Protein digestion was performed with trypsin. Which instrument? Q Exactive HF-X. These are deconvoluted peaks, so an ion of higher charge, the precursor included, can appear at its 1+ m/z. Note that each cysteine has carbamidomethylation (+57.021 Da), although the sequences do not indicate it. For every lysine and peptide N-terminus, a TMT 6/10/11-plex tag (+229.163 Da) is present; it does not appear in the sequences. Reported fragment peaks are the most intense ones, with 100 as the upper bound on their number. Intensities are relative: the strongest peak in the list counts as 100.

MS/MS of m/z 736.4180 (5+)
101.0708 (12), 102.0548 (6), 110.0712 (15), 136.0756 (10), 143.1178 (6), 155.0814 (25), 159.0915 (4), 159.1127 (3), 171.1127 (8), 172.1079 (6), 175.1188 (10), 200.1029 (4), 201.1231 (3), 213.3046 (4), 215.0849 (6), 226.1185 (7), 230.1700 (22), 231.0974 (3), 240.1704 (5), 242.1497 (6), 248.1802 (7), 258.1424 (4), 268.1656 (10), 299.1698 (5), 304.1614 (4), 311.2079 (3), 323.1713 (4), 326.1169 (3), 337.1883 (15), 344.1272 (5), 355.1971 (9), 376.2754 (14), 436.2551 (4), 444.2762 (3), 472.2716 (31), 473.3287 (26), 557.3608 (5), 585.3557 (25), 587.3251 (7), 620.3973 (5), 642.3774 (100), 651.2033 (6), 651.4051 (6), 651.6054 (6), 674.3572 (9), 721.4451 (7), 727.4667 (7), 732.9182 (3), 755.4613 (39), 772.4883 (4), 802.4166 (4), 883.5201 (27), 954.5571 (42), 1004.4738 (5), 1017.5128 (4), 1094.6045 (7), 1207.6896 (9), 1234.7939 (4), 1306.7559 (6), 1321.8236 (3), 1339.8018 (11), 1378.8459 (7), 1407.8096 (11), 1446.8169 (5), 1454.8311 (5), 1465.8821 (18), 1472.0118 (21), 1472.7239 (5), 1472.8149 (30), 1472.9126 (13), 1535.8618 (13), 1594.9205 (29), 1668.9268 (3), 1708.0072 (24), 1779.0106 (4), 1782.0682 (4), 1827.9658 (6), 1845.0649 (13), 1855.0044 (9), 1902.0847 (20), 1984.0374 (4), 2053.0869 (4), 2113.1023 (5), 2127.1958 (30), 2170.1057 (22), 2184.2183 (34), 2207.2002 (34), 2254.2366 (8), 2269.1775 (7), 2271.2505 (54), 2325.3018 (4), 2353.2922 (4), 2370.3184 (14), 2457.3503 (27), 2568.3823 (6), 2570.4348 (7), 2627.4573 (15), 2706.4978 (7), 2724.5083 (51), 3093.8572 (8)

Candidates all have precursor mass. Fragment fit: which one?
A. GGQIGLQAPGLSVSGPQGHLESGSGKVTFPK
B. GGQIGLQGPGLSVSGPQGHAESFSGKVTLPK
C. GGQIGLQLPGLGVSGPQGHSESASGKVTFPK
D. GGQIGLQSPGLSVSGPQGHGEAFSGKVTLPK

GGQIGLQAPGLSVSGPQGHLESGSGKVTFPK, candidate A.

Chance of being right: 99%
Peak annotations:
m/z 101.0708: immonium Q
m/z 102.0548: immonium E
m/z 110.0712: immonium H
m/z 143.1178: int(IG-CO)
m/z 155.0814: int(PG)
m/z 171.1127: int(IG)
m/z 172.1079: int(QA-CO)
m/z 200.1029: int(QA)
m/z 201.1231: int(LS)
m/z 226.1185: int(PQ)
m/z 230.1700: cleaved tag
m/z 242.1497: int(QI)
m/z 258.1424: int(GLS)
m/z 268.1656: int(PGL)
m/z 299.1698: int(GQI)
m/z 355.1971: int(PGLS)
m/z 376.2754: y1
m/z 444.2762: a3
m/z 472.2716: b3
m/z 473.3287: y2
m/z 557.3608: a4
m/z 585.3557: b4
m/z 620.3973: y3
m/z 642.3774: b5
m/z 721.4451: y4
m/z 727.4667: a6
m/z 755.4613: b6
m/z 883.5201: b7
m/z 954.5571: b8
m/z 1234.7939: y7
m/z 1321.8236: y8
m/z 1378.8459: y9
m/z 1407.8096: b13
m/z 1465.8821: y10
m/z 1594.9205: y11
m/z 1708.0072: y12
m/z 1845.0649: y13
m/z 1902.0847: y14
m/z 2127.1958: y16
m/z 2184.2183: y17
m/z 2254.2366: y18-NH3
m/z 2271.2505: y18
m/z 2353.2922: y19-NH3
m/z 2370.3184: y19
m/z 2457.3503: y20
m/z 2570.4348: y21
m/z 2627.4573: y22
m/z 2706.4978: y23-H2O
m/z 2724.5083: y23